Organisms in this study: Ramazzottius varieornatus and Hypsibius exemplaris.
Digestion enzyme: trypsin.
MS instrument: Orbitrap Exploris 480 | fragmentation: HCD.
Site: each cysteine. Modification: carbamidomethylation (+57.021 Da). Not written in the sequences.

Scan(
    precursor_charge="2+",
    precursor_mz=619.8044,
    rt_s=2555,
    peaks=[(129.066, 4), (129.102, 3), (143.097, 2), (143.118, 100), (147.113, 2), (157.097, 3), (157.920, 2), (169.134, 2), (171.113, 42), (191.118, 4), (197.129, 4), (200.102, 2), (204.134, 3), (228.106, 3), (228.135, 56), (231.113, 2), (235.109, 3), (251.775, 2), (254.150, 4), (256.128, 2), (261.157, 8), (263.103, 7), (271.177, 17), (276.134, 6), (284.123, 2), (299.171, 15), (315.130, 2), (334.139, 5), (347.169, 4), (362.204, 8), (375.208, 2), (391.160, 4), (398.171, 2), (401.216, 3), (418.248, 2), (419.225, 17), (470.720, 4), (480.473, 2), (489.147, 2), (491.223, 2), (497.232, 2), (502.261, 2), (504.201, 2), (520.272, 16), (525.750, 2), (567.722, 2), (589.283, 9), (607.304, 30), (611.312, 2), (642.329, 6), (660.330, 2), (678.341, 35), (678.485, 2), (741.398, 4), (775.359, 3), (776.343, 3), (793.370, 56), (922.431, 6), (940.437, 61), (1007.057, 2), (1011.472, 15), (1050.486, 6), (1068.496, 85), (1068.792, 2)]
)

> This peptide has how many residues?
Peptide length = 14 residues.

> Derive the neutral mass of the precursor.
1237.594 Da [(m/z − 1.00728) × 2].

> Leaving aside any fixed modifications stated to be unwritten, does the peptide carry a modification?
The answer is no.

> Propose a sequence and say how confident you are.
AVGAFDASTGTGGK
Confidence: near certain

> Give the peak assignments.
{"int. GA": 129.066, "y1-H2O": 129.102, "a2": 143.118, "y1": 147.113, "int. VG": 157.097, "b2": 171.113, "y2": 204.134, "b3": 228.135, "int. FD-CO": 235.109, "y3": 261.157, "int. FD": 263.103, "a4": 271.177, "int. GAF": 276.134, "b4": 299.171, "int. AFD": 334.139, "y4": 362.204, "int. GAFD": 391.160, "y5-H2O": 401.216, "y5": 419.225, "y10++": 470.720, "y11-H2O++": 497.232, "y6-H2O": 502.261, "y6": 520.272, "y12-H2O++": 525.750, "y7": 607.304, "y8-H2O": 660.330, "y8": 678.341, "y9-H2O": 775.359, "y9-NH3": 776.343, "y9": 793.370, "y10-H2O": 922.431, "y10": 940.437, "y11": 1011.472, "y12-H2O": 1050.486, "y12": 1068.496}